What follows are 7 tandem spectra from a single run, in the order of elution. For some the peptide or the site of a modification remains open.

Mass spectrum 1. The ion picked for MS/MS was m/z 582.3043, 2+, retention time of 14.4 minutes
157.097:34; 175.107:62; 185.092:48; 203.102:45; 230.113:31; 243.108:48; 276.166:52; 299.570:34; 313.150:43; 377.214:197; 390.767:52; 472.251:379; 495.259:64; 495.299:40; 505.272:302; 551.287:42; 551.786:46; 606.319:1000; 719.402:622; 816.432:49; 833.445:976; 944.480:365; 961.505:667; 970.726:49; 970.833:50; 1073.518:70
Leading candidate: TTQNLTQTTR
Est. probability: 99%
Share of listed intensity explained: 90%; Bonds covered: 7 of 9; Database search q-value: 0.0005; Protein: Kinase (SS50377_17803, V6LDD9)
Assignments: [(175.11, "a2"), (185.09, "b2-H2O"), (203.10, "b2"), (230.11, "int(TQ)"), (243.11, "int(QN)"), (276.17, "y2"), (313.15, "b3-H2O"), (377.21, "y3"), (472.25, "y8-H2O++"), (505.27, "y4"), (606.32, "y5"), (719.40, "y6"), (833.45, "y7"), (944.48, "y8-NH3"), (961.51, "y8")]

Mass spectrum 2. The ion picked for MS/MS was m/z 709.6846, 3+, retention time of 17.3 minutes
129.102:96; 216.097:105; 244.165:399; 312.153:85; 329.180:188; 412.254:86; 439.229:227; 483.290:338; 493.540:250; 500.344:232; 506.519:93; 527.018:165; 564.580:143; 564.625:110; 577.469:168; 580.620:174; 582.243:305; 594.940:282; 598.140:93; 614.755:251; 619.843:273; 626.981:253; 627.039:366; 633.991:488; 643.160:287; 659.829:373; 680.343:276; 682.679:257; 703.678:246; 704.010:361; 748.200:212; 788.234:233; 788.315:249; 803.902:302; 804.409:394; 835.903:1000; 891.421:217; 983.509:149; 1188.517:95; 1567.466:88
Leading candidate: QSLQPSNM[+15.9949]EIKQEDAPAPK
Est. probability: 90%
Share of listed intensity explained: 42%; Bonds covered: 7 of 18; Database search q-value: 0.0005; Protein: Kinase (SS50377_17803, V6LDD9)
Assignments: [(129.10, "y1-H2O"), (216.10, "b2"), (244.17, "y2"), (312.15, "b3-NH3"), (329.18, "b3"), (412.25, "y4"), (439.23, "b4-H2O"), (483.29, "y5"), (703.68, "p-H2O+++"), (704.01, "p-NH3+++"), (803.90, "y15-CH4SO++"), (804.41, "y15-CH4SO++ M+1"), (835.90, "y15++"), (891.42, "y16-NH3++"), (983.51, "y9")]

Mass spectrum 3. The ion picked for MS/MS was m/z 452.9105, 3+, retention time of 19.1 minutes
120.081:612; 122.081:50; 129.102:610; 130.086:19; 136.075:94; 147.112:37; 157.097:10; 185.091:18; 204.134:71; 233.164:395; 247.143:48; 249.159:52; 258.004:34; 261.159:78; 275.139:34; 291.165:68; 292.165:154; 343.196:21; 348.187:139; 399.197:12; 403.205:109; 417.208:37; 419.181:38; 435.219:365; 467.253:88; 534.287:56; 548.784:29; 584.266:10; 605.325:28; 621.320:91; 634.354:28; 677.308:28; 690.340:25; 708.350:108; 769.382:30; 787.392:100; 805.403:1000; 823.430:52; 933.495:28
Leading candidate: FLYKPSSVSGSGK
Est. probability: 99%
Share of listed intensity explained: 92%; Bonds covered: 12 of 12; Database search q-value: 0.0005
Assignments: [(120.08, "Imm-F"), (129.10, "y1-H2O"), (130.09, "y1-NH3"), (136.08, "Imm-Y"), (147.11, "y1"), (157.10, "int(PS-CO)"), (185.09, "int(PS)"), (204.13, "y2"), (233.16, "a2"), (261.16, "b2"), (291.17, "y3"), (292.17, "int(YK)"), (348.19, "y4"), (403.21, "y9++"), (417.21, "y5-H2O"), (435.22, "y5"), (467.25, "y10++"), (534.29, "y6"), (548.78, "y11++"), (605.33, "y12++"), (621.32, "y7"), (690.34, "y8-H2O"), (708.35, "y8"), (787.39, "y9-H2O"), (805.40, "y9"), (823.43, "b7"), (933.50, "y10")]

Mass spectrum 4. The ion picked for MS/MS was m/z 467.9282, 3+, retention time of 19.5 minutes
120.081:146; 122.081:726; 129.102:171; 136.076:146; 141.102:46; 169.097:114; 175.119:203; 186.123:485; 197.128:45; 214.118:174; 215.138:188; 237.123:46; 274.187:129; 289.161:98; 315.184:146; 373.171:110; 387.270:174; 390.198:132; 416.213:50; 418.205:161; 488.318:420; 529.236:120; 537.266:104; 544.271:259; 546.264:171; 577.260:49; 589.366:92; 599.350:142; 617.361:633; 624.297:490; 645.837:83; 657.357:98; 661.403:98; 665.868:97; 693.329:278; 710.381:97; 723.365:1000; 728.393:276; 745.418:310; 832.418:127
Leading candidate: ASKEQLQETLVR
Est. probability: 99%
Share of listed intensity explained: 33%; Bonds covered: 9 of 11; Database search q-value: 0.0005; Protein: Dynamin (SS50377_14011, V6LP58)
Assignments: [(175.12, "y1"), (274.19, "y2"), (387.27, "y3"), (416.21, "b4"), (488.32, "y4"), (544.27, "b5"), (599.35, "y5-H2O"), (617.36, "y5"), (657.36, "b6"), (665.87, "y11++"), (728.39, "y6-NH3"), (745.42, "y6")]
Probably mixed in: NVVSFNEK (2+, m/z 468.74): b2 214.12, y3 390.20, y4 537.27, y5 624.30, y6 723.37

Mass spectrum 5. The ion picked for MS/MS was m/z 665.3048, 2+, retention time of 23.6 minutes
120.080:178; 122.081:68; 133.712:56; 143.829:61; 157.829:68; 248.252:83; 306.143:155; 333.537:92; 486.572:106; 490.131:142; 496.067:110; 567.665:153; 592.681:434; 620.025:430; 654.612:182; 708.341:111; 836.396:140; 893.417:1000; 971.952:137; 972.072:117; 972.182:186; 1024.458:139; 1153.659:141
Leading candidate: SAFMGGANFSANR
Est. probability: 90%
Share of listed intensity explained: 40%; Bonds covered: 4 of 12; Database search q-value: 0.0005; Protein: Uncharacterized protein (SS50377_13405, V6LSC4)
Assignments: [(120.08, "Imm-F"), (306.14, "b3"), (708.34, "y6"), (836.40, "y8"), (893.42, "y9"), (1024.46, "y10")]

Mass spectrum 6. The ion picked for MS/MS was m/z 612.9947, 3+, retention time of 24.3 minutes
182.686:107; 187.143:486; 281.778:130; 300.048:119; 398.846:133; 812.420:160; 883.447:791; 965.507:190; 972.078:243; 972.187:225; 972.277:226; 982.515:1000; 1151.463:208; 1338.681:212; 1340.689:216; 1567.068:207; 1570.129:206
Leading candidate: TIGQVNELVTTYQDKK
Est. probability: 60%
Assignments: [(187.14, "a2"), (883.45, "y7"), (965.51, "y8-NH3"), (982.52, "y8"), (1338.68, "y11")]

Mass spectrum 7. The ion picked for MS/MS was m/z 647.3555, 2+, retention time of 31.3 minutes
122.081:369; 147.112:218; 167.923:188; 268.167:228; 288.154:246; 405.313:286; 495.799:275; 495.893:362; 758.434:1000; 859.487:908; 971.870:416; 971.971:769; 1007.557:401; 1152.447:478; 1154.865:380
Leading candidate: SSLFTAANLLEK
Est. probability: 90%
Share of listed intensity explained: 36%; Bonds covered: 4 of 11; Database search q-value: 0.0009; Protein: Intraflagellar transport protein 140 (SS50377_13118, V6LQJ6)
Assignments: [(147.11, "y1"), (288.15, "b3"), (758.43, "y7"), (859.49, "y8")]

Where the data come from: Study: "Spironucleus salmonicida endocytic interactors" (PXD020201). In terms of species, the sample is from Spironucleus salmonicida. Sample conditions: extract: native anti-HA co-immunoprecipitation eluate. Protease: trypsin. Tandem mass spectra were obtained on Orbitrap Fusion Lumos.